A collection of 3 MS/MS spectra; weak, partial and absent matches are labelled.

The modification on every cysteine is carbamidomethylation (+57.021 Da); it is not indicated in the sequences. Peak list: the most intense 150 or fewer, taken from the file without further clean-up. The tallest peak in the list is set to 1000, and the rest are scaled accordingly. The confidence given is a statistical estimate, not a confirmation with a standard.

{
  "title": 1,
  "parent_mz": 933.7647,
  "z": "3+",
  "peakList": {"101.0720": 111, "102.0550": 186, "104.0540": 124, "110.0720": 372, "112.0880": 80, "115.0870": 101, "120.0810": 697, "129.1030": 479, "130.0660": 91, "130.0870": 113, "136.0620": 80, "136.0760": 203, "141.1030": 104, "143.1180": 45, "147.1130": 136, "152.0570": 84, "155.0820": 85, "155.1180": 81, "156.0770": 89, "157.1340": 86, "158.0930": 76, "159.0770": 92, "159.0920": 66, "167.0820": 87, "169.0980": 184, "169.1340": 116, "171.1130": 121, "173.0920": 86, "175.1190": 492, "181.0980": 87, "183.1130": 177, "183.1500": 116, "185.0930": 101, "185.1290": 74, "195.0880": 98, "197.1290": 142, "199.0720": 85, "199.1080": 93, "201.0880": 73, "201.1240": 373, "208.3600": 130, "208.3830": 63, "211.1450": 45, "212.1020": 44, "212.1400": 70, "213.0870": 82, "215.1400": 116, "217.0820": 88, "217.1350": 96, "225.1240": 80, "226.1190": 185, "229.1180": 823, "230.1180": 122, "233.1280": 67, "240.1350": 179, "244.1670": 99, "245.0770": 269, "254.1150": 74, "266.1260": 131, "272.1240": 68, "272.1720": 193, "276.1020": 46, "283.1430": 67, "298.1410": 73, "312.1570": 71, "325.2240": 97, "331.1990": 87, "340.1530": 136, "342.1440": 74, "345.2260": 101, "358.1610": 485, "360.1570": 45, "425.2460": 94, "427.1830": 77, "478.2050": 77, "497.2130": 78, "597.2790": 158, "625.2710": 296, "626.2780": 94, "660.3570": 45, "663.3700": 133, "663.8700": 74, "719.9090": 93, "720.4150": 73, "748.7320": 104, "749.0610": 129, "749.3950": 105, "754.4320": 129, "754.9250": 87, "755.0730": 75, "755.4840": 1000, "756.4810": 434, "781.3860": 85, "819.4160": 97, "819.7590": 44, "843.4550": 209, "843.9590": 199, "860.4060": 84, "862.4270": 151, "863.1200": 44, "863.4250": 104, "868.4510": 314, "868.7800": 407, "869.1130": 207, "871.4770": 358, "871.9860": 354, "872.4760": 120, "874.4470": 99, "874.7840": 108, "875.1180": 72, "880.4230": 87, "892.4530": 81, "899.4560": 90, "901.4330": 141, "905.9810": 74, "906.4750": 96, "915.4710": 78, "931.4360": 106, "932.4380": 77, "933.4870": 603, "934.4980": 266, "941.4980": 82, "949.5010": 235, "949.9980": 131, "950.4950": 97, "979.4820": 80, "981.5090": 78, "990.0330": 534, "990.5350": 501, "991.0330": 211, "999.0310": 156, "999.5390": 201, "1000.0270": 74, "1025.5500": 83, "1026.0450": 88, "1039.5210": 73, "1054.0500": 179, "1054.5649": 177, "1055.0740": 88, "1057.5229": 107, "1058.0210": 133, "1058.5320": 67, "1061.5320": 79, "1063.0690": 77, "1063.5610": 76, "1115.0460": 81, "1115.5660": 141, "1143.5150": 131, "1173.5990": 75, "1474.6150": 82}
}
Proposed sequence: LDEIDSEPDSRFS[Phospho]EQVDPSLLGLR as its M+2 isotope
Match probability: 45%
Lower-ranked matches: LDEIDSEPDS[Phospho]RFSEQVDPSLLGLR as its M+2 isotope - 15%; another sequence or form - 40%
The doubt is over which residue is modified.
Precursor neutral mass: 2798.272 Da (M+2 peak)
Labelled peaks under the best match:
y1 +R	175.1190
y3 +GL	345.2260
y7	755.4840
y15 2+	892.4530
b2 +LD	229.1180
b3 +E	358.1610
y1-NH3	158.0930
y15-H3PO4 2+	843.4550
y17-H3PO4 2+	949.5010
y19-H3PO4 2+	1057.5229
y20-H3PO4 2+	1115.0460
b3-H2O	340.1530
a2	201.1240
internal VDP	312.1570
imm. Q	101.0720
imm. E	102.0550
imm. R-NH3	112.0880
imm. F	120.0810
y7 iso1	756.4810
y15-H3PO4 2+ iso1	843.9590
y17-H3PO4 2+ iso1	949.9980
y17-H3PO4 2+ iso2	950.4950
y19-H3PO4 2+ iso1	1058.0210
y19-H3PO4 2+ iso2	1058.5320

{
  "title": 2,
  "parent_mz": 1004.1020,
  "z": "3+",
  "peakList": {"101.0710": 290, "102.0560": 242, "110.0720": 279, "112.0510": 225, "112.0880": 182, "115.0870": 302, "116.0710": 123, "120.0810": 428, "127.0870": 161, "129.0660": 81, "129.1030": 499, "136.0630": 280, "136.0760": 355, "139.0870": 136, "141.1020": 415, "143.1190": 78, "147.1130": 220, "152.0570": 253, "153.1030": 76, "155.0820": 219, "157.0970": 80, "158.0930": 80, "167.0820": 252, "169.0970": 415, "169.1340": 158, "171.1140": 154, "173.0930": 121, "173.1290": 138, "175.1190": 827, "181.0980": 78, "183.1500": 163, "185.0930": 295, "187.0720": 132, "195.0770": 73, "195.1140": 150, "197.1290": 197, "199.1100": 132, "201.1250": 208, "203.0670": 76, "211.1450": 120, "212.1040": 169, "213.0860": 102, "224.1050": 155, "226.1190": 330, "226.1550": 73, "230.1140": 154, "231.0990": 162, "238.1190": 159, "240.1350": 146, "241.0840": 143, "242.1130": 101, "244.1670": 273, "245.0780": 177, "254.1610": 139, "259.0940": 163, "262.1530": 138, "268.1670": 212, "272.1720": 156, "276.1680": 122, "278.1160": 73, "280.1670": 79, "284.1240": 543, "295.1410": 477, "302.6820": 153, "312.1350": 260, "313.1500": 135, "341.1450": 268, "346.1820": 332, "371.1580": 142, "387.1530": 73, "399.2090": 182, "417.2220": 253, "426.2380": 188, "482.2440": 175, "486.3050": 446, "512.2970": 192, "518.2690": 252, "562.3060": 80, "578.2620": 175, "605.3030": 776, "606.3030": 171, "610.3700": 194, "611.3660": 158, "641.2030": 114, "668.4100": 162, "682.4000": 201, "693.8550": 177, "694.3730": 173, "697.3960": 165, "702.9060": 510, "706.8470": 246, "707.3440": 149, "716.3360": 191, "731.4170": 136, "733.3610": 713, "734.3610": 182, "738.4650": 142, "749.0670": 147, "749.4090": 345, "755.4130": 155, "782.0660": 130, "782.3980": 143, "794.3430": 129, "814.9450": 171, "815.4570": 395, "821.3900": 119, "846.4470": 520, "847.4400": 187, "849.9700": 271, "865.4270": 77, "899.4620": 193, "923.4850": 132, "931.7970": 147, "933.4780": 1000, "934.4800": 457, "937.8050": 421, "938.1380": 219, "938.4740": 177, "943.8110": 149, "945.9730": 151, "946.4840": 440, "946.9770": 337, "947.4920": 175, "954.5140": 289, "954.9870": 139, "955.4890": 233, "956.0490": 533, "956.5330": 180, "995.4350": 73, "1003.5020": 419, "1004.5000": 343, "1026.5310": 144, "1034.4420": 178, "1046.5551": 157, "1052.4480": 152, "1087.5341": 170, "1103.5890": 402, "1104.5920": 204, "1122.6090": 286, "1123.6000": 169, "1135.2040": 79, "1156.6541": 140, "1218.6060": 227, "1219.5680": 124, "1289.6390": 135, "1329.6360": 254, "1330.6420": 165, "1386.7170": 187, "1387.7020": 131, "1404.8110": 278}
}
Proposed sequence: EEYRFS[Phospho]GGSGPSSDSPADGLSLQSTAGNR as its M+1 isotope
Match probability: 55%
Lower-ranked matches: EEYRFSGGS[Phospho]GPSSDSPADGLSLQSTAGNR as its M+1 isotope - 35%
The doubt is over which residue is modified.
Precursor neutral mass: 3009.284 Da (M+1 peak)
Labelled peaks under the best match:
y1 +R	175.1190
y3 +GN	346.1820
y4 +A	417.2220
y5 +T	518.2690
y6 +S	605.3030
y7 +Q	733.3610
y8 +L	846.4470
y9 +S	933.4780
y10 +L	1046.5551
y11 +G	1103.5890
y12 +D	1218.6060
y13 +A	1289.6390
y14 +P	1386.7170
y14 2+	693.8550
b2 +EE	259.0940
b4 +YR	578.2620
y1-NH3	158.0930
y4-H2O	399.2090
y7-NH3	716.3360
b2-H2O	241.0840
b6-H3PO4	794.3430
b9-H3PO4	995.4350
b10-H3PO4	1052.4480
a1	102.0560
a2	231.0990
internal TAG-H2O	212.1040
internal SGP-H2O	224.1050
internal TAG	230.1140
internal SGP	242.1130
internal PAD	284.1240
internal PADG	341.1450
internal DSPA	371.1580
internal PSSD	387.1530
imm. Q	101.0710
imm. R-NH3	112.0880
imm. F	120.0810
imm. Y	136.0760
y6 iso1	606.3030
y7 iso1	734.3610
y9 iso1	934.4800
y11 iso1	1104.5920

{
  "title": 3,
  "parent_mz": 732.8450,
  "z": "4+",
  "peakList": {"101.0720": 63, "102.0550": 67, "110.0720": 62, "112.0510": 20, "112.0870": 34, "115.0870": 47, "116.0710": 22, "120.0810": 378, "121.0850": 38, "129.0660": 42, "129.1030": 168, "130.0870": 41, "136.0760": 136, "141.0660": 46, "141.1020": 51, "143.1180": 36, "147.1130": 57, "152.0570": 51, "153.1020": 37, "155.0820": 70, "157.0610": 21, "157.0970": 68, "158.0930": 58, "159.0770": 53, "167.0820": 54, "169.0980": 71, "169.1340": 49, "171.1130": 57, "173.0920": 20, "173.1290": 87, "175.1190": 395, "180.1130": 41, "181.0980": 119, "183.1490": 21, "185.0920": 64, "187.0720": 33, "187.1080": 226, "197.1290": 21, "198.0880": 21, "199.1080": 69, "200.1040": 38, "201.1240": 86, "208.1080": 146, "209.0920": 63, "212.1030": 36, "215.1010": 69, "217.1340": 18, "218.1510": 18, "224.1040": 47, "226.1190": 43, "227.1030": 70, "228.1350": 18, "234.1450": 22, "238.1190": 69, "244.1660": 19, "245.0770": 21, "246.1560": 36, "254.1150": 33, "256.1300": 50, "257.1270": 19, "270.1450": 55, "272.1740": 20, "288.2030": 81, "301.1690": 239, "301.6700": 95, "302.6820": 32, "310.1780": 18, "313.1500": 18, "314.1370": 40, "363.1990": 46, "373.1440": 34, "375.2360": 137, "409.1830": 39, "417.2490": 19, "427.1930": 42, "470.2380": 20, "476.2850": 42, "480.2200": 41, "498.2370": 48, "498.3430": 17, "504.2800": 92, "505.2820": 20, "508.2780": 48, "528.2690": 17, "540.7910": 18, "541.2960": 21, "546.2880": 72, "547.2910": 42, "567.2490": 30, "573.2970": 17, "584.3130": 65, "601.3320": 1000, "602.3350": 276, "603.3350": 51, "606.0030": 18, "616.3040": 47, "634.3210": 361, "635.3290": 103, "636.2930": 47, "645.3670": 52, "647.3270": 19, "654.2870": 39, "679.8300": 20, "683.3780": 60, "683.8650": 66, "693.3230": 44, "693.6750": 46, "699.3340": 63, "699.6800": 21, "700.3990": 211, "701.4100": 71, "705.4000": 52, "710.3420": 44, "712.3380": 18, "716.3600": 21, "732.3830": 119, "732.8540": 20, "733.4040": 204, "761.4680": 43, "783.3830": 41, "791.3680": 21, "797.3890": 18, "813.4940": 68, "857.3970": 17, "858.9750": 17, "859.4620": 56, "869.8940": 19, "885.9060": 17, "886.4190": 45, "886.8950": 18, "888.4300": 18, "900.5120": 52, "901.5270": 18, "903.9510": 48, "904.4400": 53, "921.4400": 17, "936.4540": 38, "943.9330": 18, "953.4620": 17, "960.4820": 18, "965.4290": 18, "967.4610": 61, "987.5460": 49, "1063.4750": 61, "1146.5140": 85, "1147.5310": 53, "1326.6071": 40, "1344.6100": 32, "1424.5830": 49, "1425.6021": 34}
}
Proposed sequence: GSGTQFDRDVT[Phospho]PTPGTGGGASSLVPESIR as its M+2 isotope
Match probability: 65%
Lower-ranked matches: GSGTQFDRDVTPT[Phospho]PGTGGGASSLVPESIR as its M+2 isotope - 10%; GSGT[Phospho]QFDRDVTPTPGTGGGASSLVPESIR as its M+2 isotope - 5%; another sequence or form - 20%
The doubt is over which residue is modified.
Precursor neutral mass: 2927.351 Da (M+2 peak)
Labelled peaks under the best match:
y1 +R	175.1190
y2 +I	288.2030
y3 +S	375.2360
y4 +E	504.2800
y5 +P	601.3320
y5 2+	301.1690
y6 +V	700.3990
y7 +L	813.4940
y8 +S	900.5120
y9 +S	987.5460
b10	1063.4750
y1-NH3	158.0930
y5-NH3	584.3130
y6-NH3	683.3780
b11-H3PO4	1146.5140
b13-H3PO4	1344.6100
b13-H2O	1424.5830
b18-H3PO4 2+	857.3970
b19-H3PO4 2+	885.9060
internal TPG-H2O	238.1190
internal TPG	256.1300
internal PGTG	313.1500
internal PES	314.1370
internal PGTGGG	427.1930
imm. Q	101.0720
imm. E	102.0550
imm. R-NH3	112.0870
imm. F	120.0810
imm. F iso1	121.0850
y5 2+ iso1	301.6700
y4 iso1	505.2820
y5 iso1	602.3350
y5 iso2	603.3350

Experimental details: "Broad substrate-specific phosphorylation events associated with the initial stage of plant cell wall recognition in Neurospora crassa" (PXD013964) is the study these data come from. Organism of origin: Neurospora crassa. Recorded for this sample: strain: FGSC 2489; genotype: wild type; medium: Vogel's salts, pre-grown on 2% sucrose; treatment: D-glucose; dose: 2 mM; time: 2 minute; extract: IMAC phosphopeptide enrichment. Cleavage enzyme: trypsin. MS/MS acquired on Q Exactive.